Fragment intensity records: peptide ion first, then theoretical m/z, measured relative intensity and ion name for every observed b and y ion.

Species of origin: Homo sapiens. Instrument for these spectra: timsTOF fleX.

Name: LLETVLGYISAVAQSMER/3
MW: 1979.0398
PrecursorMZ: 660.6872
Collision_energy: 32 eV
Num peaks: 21
227.175 37 b(2)
325.650 45 y(5)++
410.703 93 y(7)++
435.202 34 y(3)
522.234 27 y(4)
546.279 39 y(10)++
556.334 34 b(5)
650.293 100 y(5)
656.322 20 y(12)++
669.418 29 b(6)
721.330 53 y(6)
726.440 62 b(7)
820.398 48 y(7)
877.443 34 y(16)++
889.503 41 b(8)
891.435 34 y(8)
978.467 56 y(9)
1002.587 14 b(9)
1089.619 42 b(10)
1091.551 13 y(10)
1160.656 30 b(11)

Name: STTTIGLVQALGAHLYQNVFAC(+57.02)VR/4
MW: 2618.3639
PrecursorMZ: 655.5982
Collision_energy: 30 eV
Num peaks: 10
391.182 98 b(4)
434.218 61 y(3)
504.266 40 b(5)
505.255 34 y(4)
652.324 95 y(5)
751.392 78 y(6)
824.425 66 y(14)++
865.435 46 y(7)
934.997 100 b(18)++
973.507 61 y(17)++

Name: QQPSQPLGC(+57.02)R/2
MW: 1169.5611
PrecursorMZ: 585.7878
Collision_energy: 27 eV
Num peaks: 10
257.124 49 b(2)
335.150 24 y(2)
354.177 44 b(3)
392.171 16 y(3)
441.209 40 b(4)
569.268 76 b(5)
602.308 85 y(5)
730.366 18 y(6)
817.398 43 y(7)
914.451 100 y(8)

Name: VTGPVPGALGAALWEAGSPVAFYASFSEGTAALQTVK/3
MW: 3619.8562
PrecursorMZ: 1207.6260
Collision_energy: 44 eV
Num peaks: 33
347.229 44 y(3)
454.266 48 b(5)
475.287 72 y(4)
588.372 30 y(5)
608.340 36 b(7)
626.333 100 y(12)++
659.409 49 y(6)
669.849 56 y(13)++
679.377 21 b(8)
730.446 35 y(7)
792.461 47 b(9)
831.493 30 y(8)
849.483 17 b(10)
860.433 42 y(16)++
888.515 58 y(9)
991.557 37 b(12)
994.012 48 y(19)++
1017.557 35 y(10)
1037.528 38 y(20)++
1066.039 80 y(21)++
1104.589 38 y(11)
1104.641 18 b(13)
1166.079 61 y(23)++
1251.658 65 y(12)
1290.720 7 b(14)
1338.690 33 y(13)
1386.698 39 y(27)++
1409.727 31 y(14)
1419.763 31 b(15)
1547.822 24 b(17)
1572.790 9 y(15)
1584.306 62 y(32)++
1634.854 19 b(18)

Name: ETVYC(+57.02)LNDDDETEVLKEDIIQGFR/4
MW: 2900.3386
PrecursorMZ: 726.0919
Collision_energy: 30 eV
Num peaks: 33
231.098 27 b(2)
254.137 40 y(4)++
310.679 36 y(5)++
330.166 48 b(3)
379.209 38 y(3)
493.229 26 b(4)
507.267 100 y(4)
553.304 46 y(9)++
609.846 55 y(10)++
620.352 67 y(5)
653.260 37 b(5)
659.380 49 y(11)++
723.901 29 y(12)++
733.436 14 y(6)
766.344 22 b(6)
774.425 49 y(13)++
838.946 35 y(14)++
848.462 28 y(7)
880.387 6 b(7)
896.460 33 y(15)++
953.973 33 y(16)++
977.505 30 y(8)
1011.487 28 y(17)++
1068.508 90 y(18)++
1084.962 36 b(18)++
1105.600 19 y(9)
1110.441 23 b(9)
1125.050 33 y(19)++
1141.505 23 b(19)++
1198.047 40 b(20)++
1218.684 24 y(10)
1225.468 12 b(10)
1354.510 15 b(11)

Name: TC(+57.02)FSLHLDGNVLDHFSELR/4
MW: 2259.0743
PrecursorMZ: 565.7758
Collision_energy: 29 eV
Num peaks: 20
288.203 65 y(2)
373.668 57 b(6)++
394.706 100 y(6)++
409.154 93 b(3)
496.186 8 b(4)
504.278 82 y(4)
508.762 32 y(8)++
558.296 84 y(9)++
573.256 49 b(10)++
643.828 55 y(11)++
651.346 81 y(5)
701.341 49 y(12)++
757.884 53 y(13)++
788.405 15 y(6)
826.413 59 y(14)++
882.955 52 y(15)++
903.432 46 y(7)
1016.516 25 y(8)
1145.504 30 b(10)
1401.676 34 y(12)